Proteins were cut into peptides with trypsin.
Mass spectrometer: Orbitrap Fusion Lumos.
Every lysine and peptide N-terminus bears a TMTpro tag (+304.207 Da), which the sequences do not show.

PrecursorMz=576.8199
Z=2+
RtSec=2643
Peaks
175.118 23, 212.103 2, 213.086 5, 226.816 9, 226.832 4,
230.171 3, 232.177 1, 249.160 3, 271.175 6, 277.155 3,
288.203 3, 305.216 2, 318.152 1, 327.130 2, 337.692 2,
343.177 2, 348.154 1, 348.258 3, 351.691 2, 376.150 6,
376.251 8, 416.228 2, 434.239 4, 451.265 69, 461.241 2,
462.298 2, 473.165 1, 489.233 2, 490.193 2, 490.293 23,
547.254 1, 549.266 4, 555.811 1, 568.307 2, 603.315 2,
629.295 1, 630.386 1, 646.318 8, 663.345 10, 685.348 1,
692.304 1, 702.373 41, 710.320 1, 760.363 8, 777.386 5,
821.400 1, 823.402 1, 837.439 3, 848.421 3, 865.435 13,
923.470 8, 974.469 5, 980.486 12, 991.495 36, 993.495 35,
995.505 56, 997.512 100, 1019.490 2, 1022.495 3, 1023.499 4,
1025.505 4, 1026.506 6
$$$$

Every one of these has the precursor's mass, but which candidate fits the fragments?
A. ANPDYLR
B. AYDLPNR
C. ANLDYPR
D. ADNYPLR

A. Matched ions (b and y): 9 for A, 3 for B, 5 for C and 5 for D.

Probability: 98%
Interpreted peaks: 451.265 (y3) | 702.373 (b4) | 175.118 (y1) | 490.293 (b2) | 865.435 (b5) | 663.345 (y5) | 376.251 (b1) | 760.363 (y6-17) | 646.318 (y5-17) | 376.150 (int. PDY) | 271.175 (y2-17) | 213.086 (int. PD) | 777.386 (y6) | 434.239 (y3-17) | 549.266 (y4-17) | 288.203 (y2) | 249.160 (int. YL-28) | 837.439 (a5) | 277.155 (int. YL) | 348.258 (a1) | 489.233 (int. PDYL) | 462.298 (a2) | 305.216 (intact tag) | 490.193 (int. NPDY) | 568.307 (parent-17^2) | 327.130 (int. NPD) | 212.103 (int. NP) | 685.348 (b4-17)